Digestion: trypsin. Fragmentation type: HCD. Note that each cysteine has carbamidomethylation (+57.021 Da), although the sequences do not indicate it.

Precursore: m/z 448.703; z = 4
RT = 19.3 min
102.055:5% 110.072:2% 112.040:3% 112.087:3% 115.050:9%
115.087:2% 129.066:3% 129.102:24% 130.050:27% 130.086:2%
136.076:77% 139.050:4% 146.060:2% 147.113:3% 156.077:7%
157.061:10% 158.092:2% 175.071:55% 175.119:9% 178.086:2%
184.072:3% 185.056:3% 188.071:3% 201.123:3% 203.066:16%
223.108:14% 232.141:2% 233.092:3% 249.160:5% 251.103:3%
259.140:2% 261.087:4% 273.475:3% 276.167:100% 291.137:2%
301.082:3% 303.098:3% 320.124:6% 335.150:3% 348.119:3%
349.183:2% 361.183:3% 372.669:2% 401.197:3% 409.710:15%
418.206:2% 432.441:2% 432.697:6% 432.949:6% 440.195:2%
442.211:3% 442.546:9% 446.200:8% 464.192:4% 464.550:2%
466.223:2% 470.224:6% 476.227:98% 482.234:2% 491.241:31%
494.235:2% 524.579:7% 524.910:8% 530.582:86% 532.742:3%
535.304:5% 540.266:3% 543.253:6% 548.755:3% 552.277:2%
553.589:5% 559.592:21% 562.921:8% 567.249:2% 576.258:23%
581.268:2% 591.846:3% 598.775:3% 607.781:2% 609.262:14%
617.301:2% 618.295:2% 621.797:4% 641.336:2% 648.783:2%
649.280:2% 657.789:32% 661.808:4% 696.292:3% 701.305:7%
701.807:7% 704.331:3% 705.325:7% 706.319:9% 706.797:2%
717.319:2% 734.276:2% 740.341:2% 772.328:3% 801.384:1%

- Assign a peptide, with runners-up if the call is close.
  DSYSSRDYPSSRDTR
How sure: high

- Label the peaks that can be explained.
  Imm-R-NH3 112.087, Imm-Y 136.076, y1-NH3 158.092, a2 175.071, y1 175.119, b2-H2O 185.056, b2 203.066, internal-SY-CO 223.108, internal-SY-H2O 233.092, internal-SY 251.103, y2-NH3 259.140, y7^3+ 273.475, y2 276.167, b3-H2O 348.119, y6^2+ 361.183, y7-NH3^2+ 401.197, y7^2+ 409.710, y10^3+ 418.206, internal-SSRD 446.200, y12^3+ 476.227, y8-H2O^2+ 482.234, y8^2+ 491.241, internal-YSSR 494.235, y13^3+ 530.582, internal-PSSRD 543.253, y9^2+ 548.755, y14^3+ 559.592, y5-NH3 617.301, y10-NH3^2+ 618.295, y11-NH3^2+ 661.808, b6 696.292, b12^2+ 701.305, b12^2+ 13C 701.807, y6-NH3 704.331, y12-NH3^2+ 705.325, y7-NH3 801.384

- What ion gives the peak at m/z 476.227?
  The m/z 476.227 peak is y12^3+, meaning the last 12 residues (SSRDYPSSRDTR), charge 3+.

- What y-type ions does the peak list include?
  y1, y2, y6, y7, y8, y9, y10, y12, y13 and y14.